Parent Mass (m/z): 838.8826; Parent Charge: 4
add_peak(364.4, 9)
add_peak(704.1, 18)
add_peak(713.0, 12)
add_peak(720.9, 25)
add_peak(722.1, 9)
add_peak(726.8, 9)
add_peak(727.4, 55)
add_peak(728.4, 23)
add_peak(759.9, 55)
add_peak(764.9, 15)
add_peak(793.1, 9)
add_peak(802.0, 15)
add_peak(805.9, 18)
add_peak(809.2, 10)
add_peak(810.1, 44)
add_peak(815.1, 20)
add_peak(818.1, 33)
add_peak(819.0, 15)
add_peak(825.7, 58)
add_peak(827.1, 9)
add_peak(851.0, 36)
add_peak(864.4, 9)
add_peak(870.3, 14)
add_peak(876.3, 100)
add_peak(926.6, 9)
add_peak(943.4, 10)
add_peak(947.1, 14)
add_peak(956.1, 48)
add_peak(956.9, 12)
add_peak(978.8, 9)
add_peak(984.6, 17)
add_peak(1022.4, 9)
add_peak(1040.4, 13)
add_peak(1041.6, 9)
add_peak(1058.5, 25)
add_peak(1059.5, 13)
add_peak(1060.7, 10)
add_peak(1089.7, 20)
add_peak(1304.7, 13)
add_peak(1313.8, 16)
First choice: LDGETASDSES(ph)RAETAPLPTSVDDTPEVLNR
Probability correct: 0.40
Other contenders: LDGETAS(ph)DSESRAETAPLPTSVDDTPEVLNR - 0.20; LDGETASDS(ph)ESRAETAPLPTSVDDTPEVLNR - 0.15; LDGET(ph)ASDSESRAETAPLPTSVDDTPEVLNR - 0.10
The peaks do not settle the modification site.
What each peak is for the first candidate:
add_peak(364.4, 9) [y6^2]
add_peak(704.1, 18) [?]
add_peak(713.0, 12) [?]
add_peak(720.9, 25) [?]
add_peak(722.1, 9) [?]
add_peak(726.8, 9) [?]
add_peak(727.4, 55) [y6]
add_peak(728.4, 23) [y6 isotope]
add_peak(759.9, 55) [?]
add_peak(764.9, 15) [b14^2]
add_peak(793.1, 9) [?]
add_peak(802.0, 15) [b16-H3PO4^2]
add_peak(805.9, 18) [?]
add_peak(809.2, 10) [?]
add_peak(810.1, 44) [?]
add_peak(815.1, 20) [?]
add_peak(818.1, 33) [y15-H2O^2]
add_peak(819.0, 15) [?]
add_peak(825.7, 58) [?]
add_peak(827.1, 9) [y15^2]
add_peak(851.0, 36) [b16^2]
add_peak(864.4, 9) [?]
add_peak(870.3, 14) [?]
add_peak(876.3, 100) [b9]
add_peak(926.6, 9) [?]
add_peak(943.4, 10) [y8]
add_peak(947.1, 14) [?]
add_peak(956.1, 48) [b18^2]
add_peak(956.9, 12) [?]
add_peak(978.8, 9) [?]
add_peak(984.6, 17) [?]
add_peak(1022.4, 9) [?]
add_peak(1040.4, 13) [y9-H2O]
add_peak(1041.6, 9) [y9-H2O isotope]
add_peak(1058.5, 25) [y9]
add_peak(1059.5, 13) [y9 isotope]
add_peak(1060.7, 10) [?]
add_peak(1089.7, 20) [b21-H2O^2]
add_peak(1304.7, 13) [b25-H2O^2]
add_peak(1313.8, 16) [b25^2]

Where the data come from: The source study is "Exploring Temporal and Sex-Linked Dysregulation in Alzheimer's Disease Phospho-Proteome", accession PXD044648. Taxonomy: Mus musculus. Sample details: material: hippocampus; time: 9 months of age; extract: TiO2-enriched phosphopeptides. Enzymatic digestion was performed using trypsin. Instrument and fragmentation method: LTQ Orbitrap Elite, CID. Low-resolution MS/MS; allow 0.5 m/z on fragment masses.